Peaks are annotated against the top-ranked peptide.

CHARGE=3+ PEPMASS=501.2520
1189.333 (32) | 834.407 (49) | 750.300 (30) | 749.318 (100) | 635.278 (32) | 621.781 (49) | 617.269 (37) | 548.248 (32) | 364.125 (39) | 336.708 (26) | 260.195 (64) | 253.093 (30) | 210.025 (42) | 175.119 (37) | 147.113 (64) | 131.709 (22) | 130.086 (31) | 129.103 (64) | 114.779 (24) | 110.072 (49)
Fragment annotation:
y1: 147.113
y2: 260.195
b4: 548.248
b5: 635.278
b6: 749.318
b10^2+: 621.781
y1-H2O: 129.103
y1-NH3: 130.086
b5-H2O: 617.269
internal-HD: 253.093
imm. H: 110.072
Likeliest peptide: RFEDSNIQHDIK
Confidence: probable, 90%
Calculated monoisotopic mass: 1500.7321 Da
Mass error: +1.4 ppm
Share of listed intensity explained: 65%
Bonds covered: 5 of 11
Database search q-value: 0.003
Order taken from the database: R1-D4, I7-D10

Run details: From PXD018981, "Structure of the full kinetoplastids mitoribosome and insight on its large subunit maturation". Organisms in this study: Leishmania tarentolae and Trypanosoma cruzi cruzi. Cleavage enzyme: trypsin. Instrument | Q Exactive.